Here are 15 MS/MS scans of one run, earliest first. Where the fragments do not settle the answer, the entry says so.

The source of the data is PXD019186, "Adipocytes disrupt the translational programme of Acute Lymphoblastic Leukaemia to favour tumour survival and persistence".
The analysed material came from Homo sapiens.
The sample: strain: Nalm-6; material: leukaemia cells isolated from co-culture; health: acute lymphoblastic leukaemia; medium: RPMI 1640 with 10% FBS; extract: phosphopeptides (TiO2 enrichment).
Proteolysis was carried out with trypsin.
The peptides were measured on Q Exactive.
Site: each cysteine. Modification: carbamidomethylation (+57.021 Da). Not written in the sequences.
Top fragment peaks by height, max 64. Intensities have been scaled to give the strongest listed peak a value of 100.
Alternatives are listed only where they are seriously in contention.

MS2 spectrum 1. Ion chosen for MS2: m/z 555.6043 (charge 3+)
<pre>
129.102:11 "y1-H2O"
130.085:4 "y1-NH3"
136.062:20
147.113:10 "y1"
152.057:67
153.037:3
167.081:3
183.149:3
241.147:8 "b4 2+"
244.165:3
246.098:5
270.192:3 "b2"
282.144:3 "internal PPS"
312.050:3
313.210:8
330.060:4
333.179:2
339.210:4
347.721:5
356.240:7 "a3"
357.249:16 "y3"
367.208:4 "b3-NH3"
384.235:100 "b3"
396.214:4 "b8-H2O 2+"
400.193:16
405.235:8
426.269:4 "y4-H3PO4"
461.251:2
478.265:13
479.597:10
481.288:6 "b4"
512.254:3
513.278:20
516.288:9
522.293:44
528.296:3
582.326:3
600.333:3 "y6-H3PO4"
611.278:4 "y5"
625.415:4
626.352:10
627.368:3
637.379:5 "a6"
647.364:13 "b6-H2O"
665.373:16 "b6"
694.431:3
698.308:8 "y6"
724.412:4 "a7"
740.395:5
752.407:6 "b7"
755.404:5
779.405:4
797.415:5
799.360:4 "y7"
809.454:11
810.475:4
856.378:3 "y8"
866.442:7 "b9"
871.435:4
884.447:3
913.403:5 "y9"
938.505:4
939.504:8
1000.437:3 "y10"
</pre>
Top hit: RINPPSSGGTSSS(ph)PIK (prob. 0.85) / RINPPSSGGTSS(ph)SPIK (prob. 0.10)
The site of the modification is ambiguous.

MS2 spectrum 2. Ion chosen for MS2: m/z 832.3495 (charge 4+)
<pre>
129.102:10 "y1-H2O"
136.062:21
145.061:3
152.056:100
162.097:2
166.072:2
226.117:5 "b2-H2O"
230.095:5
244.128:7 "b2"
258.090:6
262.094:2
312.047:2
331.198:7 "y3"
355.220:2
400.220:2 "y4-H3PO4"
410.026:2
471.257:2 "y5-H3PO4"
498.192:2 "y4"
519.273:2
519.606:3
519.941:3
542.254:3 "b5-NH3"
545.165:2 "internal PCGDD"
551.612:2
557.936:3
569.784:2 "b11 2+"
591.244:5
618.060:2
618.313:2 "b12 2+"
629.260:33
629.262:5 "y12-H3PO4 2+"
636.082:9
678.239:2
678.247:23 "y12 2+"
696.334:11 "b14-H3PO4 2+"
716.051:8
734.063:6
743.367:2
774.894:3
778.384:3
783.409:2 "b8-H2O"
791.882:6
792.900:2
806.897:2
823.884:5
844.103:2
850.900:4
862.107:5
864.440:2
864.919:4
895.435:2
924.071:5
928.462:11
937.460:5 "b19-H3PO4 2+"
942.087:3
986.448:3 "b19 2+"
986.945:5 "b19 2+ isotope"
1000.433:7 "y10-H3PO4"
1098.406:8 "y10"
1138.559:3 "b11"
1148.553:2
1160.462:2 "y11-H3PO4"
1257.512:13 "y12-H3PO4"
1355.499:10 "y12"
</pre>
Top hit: KDPAFGGKHEAPSS(ph)PISGQPCGDDQNAS(ph)PSK (prob. 0.65) / KDPAFGGKHEAPS(ph)SPISGQPCGDDQNAS(ph)PSK (prob. 0.20)
The site of the modification is ambiguous.

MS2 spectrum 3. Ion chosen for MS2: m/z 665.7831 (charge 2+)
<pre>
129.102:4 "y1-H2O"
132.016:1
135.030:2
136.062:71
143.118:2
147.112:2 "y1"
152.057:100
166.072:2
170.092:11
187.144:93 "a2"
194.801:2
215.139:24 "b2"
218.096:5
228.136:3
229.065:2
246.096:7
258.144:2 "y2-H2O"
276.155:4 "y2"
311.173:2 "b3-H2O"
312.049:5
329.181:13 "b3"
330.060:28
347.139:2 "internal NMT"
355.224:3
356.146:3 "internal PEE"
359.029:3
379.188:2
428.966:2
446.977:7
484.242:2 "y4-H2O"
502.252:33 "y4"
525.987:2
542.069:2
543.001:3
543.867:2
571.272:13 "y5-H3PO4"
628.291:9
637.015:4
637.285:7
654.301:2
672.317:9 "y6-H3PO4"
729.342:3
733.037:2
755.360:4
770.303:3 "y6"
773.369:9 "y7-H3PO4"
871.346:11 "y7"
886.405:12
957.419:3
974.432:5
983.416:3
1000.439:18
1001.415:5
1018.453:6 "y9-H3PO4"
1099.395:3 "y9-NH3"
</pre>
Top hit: TLNMTTS(ph)PEEK (prob. 0.98)

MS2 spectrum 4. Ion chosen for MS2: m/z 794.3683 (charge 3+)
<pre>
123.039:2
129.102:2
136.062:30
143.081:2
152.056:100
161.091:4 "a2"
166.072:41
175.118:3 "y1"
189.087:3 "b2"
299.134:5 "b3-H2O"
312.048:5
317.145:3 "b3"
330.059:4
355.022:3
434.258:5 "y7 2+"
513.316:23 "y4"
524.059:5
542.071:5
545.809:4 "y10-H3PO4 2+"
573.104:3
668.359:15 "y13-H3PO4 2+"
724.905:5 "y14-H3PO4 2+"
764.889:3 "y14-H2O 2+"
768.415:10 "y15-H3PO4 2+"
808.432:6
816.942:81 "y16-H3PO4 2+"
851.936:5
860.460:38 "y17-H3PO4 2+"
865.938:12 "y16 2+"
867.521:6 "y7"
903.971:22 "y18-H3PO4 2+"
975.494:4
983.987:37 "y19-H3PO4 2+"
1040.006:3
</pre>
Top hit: TSQCSSPSLSASPGS(ph)PTRPQIR (prob. 0.90)

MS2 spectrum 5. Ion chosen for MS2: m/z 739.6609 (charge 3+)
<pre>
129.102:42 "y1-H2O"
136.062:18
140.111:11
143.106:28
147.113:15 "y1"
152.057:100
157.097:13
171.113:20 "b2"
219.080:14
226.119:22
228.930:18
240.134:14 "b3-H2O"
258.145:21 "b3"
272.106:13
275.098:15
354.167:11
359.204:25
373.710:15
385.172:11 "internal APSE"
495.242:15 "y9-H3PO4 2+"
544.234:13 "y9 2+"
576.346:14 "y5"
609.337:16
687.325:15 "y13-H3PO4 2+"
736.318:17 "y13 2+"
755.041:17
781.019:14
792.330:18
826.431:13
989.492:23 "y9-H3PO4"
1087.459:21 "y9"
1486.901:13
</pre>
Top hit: VASMAQSAPSEAPSCS(ph)PFGKK (prob. 0.80) / VASMAQSAPSEAPS(ph)CSPFGKK (prob. 0.10)
The site of the modification is ambiguous.

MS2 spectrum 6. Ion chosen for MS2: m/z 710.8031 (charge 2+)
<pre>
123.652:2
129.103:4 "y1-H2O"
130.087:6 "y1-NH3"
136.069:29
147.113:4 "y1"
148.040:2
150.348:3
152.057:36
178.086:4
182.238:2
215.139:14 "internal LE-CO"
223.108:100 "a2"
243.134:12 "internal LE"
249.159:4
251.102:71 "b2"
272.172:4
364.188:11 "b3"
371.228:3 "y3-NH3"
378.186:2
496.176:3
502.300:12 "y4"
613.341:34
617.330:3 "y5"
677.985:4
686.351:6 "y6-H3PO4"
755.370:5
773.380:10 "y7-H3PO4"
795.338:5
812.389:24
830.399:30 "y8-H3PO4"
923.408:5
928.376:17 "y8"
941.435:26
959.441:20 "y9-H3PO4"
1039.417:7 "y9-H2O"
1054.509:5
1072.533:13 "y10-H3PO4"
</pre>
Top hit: SYLEGSS(ph)DNQLK (prob. 0.80) / SYLEGS(ph)SDNQLK (prob. 0.15)
The site of the modification is ambiguous.

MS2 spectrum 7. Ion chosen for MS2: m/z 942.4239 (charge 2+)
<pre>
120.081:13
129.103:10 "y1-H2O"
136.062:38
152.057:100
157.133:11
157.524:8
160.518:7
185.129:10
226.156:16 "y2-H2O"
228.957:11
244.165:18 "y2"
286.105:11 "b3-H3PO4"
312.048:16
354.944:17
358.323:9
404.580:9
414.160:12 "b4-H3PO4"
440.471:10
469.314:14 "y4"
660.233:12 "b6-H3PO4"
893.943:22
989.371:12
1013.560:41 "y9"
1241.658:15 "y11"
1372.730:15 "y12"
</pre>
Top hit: S(ph)ESQMDITDINTPKPK (prob. 0.65) / SES(ph)QMDITDINTPKPK (prob. 0.35)
The site of the modification is ambiguous.

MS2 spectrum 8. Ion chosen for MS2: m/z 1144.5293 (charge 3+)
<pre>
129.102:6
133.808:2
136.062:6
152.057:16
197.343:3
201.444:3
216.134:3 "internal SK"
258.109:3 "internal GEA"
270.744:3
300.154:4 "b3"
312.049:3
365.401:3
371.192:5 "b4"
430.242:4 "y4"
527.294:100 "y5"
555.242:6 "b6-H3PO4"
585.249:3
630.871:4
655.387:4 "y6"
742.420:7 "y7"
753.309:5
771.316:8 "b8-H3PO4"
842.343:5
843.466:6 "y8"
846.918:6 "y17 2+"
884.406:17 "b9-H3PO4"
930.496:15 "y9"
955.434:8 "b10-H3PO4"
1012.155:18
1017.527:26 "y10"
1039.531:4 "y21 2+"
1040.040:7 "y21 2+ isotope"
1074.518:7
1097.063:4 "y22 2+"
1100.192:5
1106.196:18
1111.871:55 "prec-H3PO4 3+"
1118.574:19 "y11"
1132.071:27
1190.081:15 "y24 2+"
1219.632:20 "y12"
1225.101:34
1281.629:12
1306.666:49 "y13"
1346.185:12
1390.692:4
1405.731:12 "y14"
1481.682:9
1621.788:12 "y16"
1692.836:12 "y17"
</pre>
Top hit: LGEAS(ph)DSELADADKASVASEVSTTSSTSKPPTGR (prob. 0.55) / LGEASDS(ph)ELADADKASVASEVSTTSSTSKPPTGR (prob. 0.45)
The site of the modification is ambiguous.

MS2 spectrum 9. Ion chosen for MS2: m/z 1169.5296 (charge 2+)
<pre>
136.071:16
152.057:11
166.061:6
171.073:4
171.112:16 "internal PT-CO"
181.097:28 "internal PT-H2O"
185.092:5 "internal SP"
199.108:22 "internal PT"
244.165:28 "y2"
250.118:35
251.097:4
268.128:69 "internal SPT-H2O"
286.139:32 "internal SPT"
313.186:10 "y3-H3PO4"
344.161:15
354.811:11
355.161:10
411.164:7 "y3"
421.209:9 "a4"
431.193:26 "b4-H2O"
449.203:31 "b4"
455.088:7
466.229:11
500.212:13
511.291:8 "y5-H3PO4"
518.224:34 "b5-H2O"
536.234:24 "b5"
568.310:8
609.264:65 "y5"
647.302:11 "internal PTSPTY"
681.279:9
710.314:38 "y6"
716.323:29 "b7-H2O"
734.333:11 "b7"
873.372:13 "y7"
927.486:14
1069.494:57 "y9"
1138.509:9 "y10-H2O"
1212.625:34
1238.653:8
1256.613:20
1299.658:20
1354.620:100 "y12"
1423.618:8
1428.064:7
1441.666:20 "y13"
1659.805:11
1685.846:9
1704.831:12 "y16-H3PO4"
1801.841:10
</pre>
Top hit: YSPTSPTYSPTSPVYTPTS(ph)PK (prob. 0.99)

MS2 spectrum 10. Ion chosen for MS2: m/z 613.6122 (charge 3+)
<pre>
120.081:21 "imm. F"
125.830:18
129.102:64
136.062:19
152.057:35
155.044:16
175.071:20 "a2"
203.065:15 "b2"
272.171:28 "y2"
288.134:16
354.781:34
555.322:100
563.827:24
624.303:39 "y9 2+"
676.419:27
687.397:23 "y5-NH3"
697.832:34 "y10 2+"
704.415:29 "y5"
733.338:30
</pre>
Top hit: DSGNAFY(ph)SNVLYRPR (prob. 0.65) / DSGNAFYS(ph)NVLYRPR (prob. 0.10) / DSGNAFYSNVLY(ph)RPR (prob. 0.10)
The site of the modification is ambiguous.

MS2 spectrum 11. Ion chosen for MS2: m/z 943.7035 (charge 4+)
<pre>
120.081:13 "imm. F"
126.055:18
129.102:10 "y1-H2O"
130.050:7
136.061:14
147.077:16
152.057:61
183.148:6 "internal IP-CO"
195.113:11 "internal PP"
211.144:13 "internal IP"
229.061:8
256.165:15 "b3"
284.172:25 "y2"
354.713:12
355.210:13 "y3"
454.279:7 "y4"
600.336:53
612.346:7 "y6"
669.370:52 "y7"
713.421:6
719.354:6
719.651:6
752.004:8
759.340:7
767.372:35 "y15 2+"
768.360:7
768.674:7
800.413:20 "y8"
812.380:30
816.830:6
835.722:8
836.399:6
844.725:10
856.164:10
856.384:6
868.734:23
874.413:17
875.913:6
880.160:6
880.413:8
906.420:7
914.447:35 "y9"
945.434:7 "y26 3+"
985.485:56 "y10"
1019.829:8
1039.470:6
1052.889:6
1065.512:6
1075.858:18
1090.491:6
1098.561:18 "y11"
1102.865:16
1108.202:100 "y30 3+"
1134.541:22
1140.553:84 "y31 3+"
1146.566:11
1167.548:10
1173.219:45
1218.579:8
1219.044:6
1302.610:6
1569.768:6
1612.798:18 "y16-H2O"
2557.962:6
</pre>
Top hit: AAIPPPVYEEQDRPRS(ph)PTGPSNSFLANMGGTVAHK (prob. 0.65) / AAIPPPVYEEQDRPRSPT(ph)GPSNSFLANMGGTVAHK (prob. 0.10) / AAIPPPVYEEQDRPRSPTGPS(ph)NSFLANMGGTVAHK (prob. 0.05)
The site of the modification is ambiguous.

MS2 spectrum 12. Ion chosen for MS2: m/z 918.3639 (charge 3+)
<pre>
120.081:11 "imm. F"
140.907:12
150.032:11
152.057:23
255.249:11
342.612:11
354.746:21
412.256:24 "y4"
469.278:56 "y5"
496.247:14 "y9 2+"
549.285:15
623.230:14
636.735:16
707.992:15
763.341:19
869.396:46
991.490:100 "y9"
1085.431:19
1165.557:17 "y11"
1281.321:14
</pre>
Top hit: FRFNS(ph)ESESGS(ph)EASSPDYFGPPAK (prob. 0.10) / FRFNS(ph)ESES(ph)GSEASSPDYFGPPAK (prob. 0.10) / FRFNS(ph)ES(ph)ESGSEASSPDYFGPPAK (prob. 0.10) / FRFNSES(ph)ESGS(ph)EASSPDYFGPPAK (prob. 0.05)
The site of the modification is ambiguous.

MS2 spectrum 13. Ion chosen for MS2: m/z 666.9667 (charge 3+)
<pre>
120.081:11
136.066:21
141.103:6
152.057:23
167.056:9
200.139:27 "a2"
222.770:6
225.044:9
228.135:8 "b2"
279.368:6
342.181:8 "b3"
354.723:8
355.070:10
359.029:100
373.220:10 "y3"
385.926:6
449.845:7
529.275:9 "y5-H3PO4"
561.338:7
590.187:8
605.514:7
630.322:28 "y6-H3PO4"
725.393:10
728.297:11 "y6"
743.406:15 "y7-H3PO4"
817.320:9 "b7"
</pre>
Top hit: NINMDNDLEVLTSS(ph)PTR (prob. 0.70) / NINMDNDLEVLTS(ph)SPTR (prob. 0.15)
The site of the modification is ambiguous.

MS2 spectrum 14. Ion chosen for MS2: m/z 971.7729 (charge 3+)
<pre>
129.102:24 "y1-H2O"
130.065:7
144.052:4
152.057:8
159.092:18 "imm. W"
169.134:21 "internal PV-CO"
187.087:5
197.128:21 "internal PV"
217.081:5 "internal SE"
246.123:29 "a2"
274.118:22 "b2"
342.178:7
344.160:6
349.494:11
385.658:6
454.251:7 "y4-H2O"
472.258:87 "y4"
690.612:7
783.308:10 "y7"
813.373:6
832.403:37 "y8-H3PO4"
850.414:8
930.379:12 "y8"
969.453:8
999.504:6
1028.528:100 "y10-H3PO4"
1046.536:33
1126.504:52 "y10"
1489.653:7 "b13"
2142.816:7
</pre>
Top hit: SWSEESLKPSDNEQGLPVFSGS(ph)PPMK (prob. 0.50) / SWSEESLKPSDNEQGLPVFS(ph)GSPPMK (prob. 0.10)
The site of the modification is ambiguous.

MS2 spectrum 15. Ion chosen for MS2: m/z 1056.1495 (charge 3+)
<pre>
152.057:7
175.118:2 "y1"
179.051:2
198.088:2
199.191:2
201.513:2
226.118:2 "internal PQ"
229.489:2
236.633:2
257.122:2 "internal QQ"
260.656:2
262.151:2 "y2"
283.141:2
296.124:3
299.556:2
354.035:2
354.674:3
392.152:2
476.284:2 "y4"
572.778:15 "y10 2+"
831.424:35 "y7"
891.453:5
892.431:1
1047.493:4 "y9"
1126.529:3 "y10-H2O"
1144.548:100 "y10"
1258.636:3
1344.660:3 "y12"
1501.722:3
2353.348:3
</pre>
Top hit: ATT(ph)PQLTDVSEDLDQQSLPSEPEETLSR (prob. 0.50) / ATTPQLTDVS(ph)EDLDQQSLPSEPEETLSR (prob. 0.15) / AT(ph)TPQLTDVSEDLDQQSLPSEPEETLSR (prob. 0.15) / ATTPQLT(ph)DVSEDLDQQSLPSEPEETLSR (prob. 0.10)
The site of the modification is ambiguous.